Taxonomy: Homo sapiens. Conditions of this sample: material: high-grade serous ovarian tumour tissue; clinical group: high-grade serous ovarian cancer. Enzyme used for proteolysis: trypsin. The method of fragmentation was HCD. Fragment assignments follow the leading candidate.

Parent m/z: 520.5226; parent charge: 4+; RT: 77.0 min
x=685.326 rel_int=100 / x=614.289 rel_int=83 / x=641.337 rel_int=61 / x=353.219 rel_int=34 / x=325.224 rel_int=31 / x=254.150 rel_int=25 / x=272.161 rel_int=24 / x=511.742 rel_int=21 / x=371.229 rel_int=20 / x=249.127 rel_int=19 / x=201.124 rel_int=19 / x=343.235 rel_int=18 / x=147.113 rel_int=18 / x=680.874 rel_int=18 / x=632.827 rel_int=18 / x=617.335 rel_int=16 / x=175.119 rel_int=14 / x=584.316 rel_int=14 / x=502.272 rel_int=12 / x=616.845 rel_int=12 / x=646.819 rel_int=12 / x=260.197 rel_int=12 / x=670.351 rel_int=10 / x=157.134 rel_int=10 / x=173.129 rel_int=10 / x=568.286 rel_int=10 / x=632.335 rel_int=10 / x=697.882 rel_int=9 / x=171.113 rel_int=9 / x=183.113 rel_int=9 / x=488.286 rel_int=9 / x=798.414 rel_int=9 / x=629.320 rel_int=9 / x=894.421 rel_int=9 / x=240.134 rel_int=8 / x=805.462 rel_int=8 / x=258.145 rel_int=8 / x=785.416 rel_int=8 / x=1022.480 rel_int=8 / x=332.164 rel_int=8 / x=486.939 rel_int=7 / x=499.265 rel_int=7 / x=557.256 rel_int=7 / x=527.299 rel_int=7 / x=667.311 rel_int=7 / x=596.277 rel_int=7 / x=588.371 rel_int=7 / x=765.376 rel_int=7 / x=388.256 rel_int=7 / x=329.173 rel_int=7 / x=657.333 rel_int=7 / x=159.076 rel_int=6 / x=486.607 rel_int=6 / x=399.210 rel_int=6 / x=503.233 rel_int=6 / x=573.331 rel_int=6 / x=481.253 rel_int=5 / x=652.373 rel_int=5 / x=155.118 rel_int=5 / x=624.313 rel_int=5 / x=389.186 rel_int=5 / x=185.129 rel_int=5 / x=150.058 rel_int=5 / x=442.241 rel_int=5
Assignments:
y(1): 147.113
y(2): 260.197
y(3): 388.256
y(5): 588.371
y(9)^2: 527.299
y(10)^2: 584.316
y(11)^2: 641.337
y(12)^2: 697.882
b(4): 442.241
b(5): 499.265
b(6): 614.289
b(7): 685.326
b(8): 798.414
y(3)-17: 371.229
y(11)-18^2: 632.335
y(11)-17^2: 632.827
b(5)-18: 481.253
b(6)-18: 596.277
b(7)-18: 667.311
a(7): 657.333
int. AI-28: 157.134
int. SI-28: 173.129
int. SI-18: 183.113
int. AI: 185.129
int. SI: 201.124
Putative IDs: {"ERGVGDAINNGRDHSIQIK": "99%"}
PTMs: none; Chemical formula: C85H143N31O30; Matched intensity: 51%; Cleavages seen: 11 of 18; Observed mass: 2078.061 Da; Order not shown by the fragments: E1-V4, G11-H14, S15-I16